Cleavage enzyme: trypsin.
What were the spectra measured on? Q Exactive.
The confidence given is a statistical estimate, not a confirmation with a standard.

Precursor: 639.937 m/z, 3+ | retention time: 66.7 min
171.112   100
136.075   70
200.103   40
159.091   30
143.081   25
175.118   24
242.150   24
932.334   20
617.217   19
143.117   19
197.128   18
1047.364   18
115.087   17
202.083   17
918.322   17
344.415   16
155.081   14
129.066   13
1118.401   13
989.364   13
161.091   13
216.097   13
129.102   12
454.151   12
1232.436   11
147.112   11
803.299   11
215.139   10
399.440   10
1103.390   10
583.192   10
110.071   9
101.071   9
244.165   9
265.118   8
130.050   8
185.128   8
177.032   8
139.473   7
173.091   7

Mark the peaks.
175.118: y1 +R; 583.192: y2 +C[+305.0682]; 932.334: y4 +WY; 1047.364: y5 +D; 1118.401: y6 +A; 1232.436: y7 +N; 803.299: y11(2+); 171.112: b2 +IG; 242.150: b3 +A; 143.117: a2; 101.071: internal GA-CO; 115.087: internal AA-CO; 129.066: internal GA; 143.081: internal AA; 200.103: internal GAA; 202.083: internal SN; 216.097: internal NT; 136.075: immonium Y; 159.091: immonium W

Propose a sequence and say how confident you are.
{"IGAAASNTNADWYC[+305.0682]R": "probable"}

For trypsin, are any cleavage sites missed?
Zero missed sites.

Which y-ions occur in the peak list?
y1, y2, y4, y5, y6, y7 and y11.

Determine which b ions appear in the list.
b2 and b3.